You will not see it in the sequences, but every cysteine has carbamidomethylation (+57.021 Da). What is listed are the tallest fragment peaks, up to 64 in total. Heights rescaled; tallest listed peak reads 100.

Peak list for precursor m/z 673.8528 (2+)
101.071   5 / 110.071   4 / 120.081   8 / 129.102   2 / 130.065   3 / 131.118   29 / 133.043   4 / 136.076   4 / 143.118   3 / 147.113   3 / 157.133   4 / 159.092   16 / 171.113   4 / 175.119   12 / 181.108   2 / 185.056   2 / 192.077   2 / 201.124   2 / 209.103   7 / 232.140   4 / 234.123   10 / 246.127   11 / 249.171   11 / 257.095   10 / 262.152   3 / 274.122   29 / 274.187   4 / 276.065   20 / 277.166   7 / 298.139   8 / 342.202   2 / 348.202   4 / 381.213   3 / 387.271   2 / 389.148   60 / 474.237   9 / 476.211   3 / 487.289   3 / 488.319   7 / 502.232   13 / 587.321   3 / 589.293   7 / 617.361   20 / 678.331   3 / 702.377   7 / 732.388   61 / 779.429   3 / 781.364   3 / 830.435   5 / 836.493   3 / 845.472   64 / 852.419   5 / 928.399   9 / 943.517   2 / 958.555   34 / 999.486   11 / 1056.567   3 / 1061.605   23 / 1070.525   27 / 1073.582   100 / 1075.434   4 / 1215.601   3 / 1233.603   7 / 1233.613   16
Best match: LCDLLDETIVR
Confidence in the match: very high
Molecular formula: C57H99N15O20S; Monoisotopic mass: 1345.6912 Da; Mass error: -0.1 ppm; Share of listed intensity explained: 62%; Precursor neutral mass: 1345.691 Da
What each peak is:
101.071   5 n/a / 110.071   4 n/a / 120.081   8 n/a / 129.102   2 n/a / 130.065   3 n/a / 131.118   29 n/a / 133.043   4 immonium C(cam) / 136.076   4 n/a / 143.118   3 n/a / 147.113   3 n/a / 157.133   4 n/a / 159.092   16 n/a / 171.113   4 n/a / 175.119   12 y1+ / 181.108   2 n/a / 185.056   2 n/a / 192.077   2 n/a / 201.124   2 n/a / 209.103   7 n/a / 232.140   4 n/a / 234.123   10 n/a / 246.127   11 a2+ / 249.171   11 n/a / 257.095   10 n/a / 262.152   3 n/a / 274.122   29 b2+ / 274.187   4 y2+ / 276.065   20 int CD / 277.166   7 n/a / 298.139   8 n/a / 342.202   2 int DLL / 348.202   4 n/a / 381.213   3 n/a / 387.271   2 y3+ / 389.148   60 b3+ / 474.237   9 a4+ / 476.211   3 n/a / 487.289   3 n/a / 488.319   7 y4+ / 502.232   13 b4+ / 587.321   3 n/a / 589.293   7 n/a / 617.361   20 y5+ / 678.331   3 n/a / 702.377   7 n/a / 732.388   61 y6+ / 779.429   3 n/a / 781.364   3 n/a / 830.435   5 n/a / 836.493   3 n/a / 845.472   64 y7+ / 852.419   5 n/a / 928.399   9 n/a / 943.517   2 n/a / 958.555   34 y8+ / 999.486   11 n/a / 1056.567   3 n/a / 1061.605   23 n/a / 1070.525   27 n/a / 1073.582   100 y9+ / 1075.434   4 n/a / 1215.601   3 y10-H2O+ / 1233.603   7 n/a / 1233.613   16 y10+

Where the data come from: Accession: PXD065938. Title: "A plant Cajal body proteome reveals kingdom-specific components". Species of origin: Nicotiana benthamiana. Conditions of this sample: material: leaf nuclear fractions and isolated Cajal bodies; extract: fluorescence-activated sorted nuclei and particles, crosslink reversed; method: label-free, Orbitrap Exploris 480, top20 HCD; pooled peak list. Proteins were digested with trypsin. Multiply charged fragments may be listed at their singly charged m/z, since the data were charge-deconvoluted.